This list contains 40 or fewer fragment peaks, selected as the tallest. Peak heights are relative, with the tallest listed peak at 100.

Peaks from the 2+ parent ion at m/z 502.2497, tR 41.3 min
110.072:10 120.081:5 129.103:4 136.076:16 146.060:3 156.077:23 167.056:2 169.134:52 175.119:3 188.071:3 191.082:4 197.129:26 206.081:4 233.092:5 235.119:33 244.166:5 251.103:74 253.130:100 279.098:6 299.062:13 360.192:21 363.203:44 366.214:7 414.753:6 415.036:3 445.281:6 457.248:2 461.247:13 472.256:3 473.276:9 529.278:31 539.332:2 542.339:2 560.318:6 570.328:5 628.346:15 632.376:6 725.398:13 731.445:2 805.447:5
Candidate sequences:
1) DYPVYLPH (confidence 99%)
Mods: none; Formula: C49H66N10O13; Precursor error: +3.7 ppm; Matched intensity: 82%; Bond coverage: 6 of 7; Organism: Homo sapiens; Observed mass: 1002.485 Da; Residues whose order the peaks leave open: D1-Y2
Peak identities: y2 (253.13); a2 (251.10); int PV-CO (169.13); y6^2+ (363.20); y2-H2O (235.12); y4 (529.28); int PV (197.13); y1 (156.08); int YPV (360.19); Imm-Y (136.08); y5 (628.35); y6 (725.40); Imm-H (110.07); int PVYL (473.28); y3 (366.21); b2 (279.10); int PVYLP (570.33)

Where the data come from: The sample was taken from Homo sapiens. Fragmentation was done with HCD.